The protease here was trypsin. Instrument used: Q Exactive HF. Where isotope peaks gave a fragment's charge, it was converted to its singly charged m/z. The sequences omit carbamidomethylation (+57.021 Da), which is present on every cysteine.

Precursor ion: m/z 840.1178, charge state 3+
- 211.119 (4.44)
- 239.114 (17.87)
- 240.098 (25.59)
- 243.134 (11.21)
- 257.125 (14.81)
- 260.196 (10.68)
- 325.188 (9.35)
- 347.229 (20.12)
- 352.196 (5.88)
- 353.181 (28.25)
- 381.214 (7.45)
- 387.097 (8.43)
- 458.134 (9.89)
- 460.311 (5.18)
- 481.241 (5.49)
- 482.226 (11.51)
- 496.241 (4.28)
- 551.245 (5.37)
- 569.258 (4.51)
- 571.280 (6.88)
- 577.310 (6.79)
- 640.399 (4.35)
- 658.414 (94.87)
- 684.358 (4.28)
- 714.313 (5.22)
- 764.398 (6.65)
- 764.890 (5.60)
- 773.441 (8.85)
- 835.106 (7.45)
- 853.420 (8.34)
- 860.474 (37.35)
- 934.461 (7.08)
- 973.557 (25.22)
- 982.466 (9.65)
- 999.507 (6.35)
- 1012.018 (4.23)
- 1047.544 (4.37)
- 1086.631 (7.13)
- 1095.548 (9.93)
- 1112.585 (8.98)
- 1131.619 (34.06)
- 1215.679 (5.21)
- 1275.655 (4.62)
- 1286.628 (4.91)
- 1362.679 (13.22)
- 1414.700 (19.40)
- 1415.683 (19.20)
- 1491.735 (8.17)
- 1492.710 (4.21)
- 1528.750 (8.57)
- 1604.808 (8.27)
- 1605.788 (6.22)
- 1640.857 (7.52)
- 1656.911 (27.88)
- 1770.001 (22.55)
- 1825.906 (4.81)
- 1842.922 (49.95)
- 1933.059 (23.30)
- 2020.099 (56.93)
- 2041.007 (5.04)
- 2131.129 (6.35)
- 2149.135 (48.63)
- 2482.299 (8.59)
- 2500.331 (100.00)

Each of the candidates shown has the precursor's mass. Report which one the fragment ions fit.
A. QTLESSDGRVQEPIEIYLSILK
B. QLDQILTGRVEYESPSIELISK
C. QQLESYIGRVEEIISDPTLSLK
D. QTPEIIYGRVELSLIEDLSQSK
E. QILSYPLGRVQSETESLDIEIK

QQLESYIGRVEEIISDPTLSLK, candidate C. Matched fragment ions of the b and y series: 2 for A, 3 for B, 16 for C, 0 for D and 2 for E.

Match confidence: 99%
Annotated peaks: 239.114 = b2-H2O; 240.098 = b2-NH3; 243.134 = internal LE; 257.125 = b2; 260.196 = y2; 347.229 = y3; 352.196 = b3-H2O; 353.181 = b3-NH3; 460.311 = y4; 481.241 = b4-H2O; 482.226 = b4-NH3; 569.258 = b5-NH3; 640.399 = y6-H2O; 658.414 = y6; 764.398 = b13-H2O(2+); 764.890 = b13-NH3(2+); 773.441 = y7; 860.474 = y8; 973.557 = y9; 1086.631 = y10; 1131.619 = y20(2+); 1215.679 = y11; 1286.628 = b11-NH3; 1414.700 = b12-H2O; 1415.683 = b12-NH3; 1528.750 = b13-NH3; 1640.857 = b14-H2O; 1656.911 = y15; 1770.001 = y16; 1842.922 = b16-H2O; 1933.059 = y17; 2020.099 = y18; 2041.007 = b18-H2O; 2131.129 = y19-H2O; 2149.135 = y19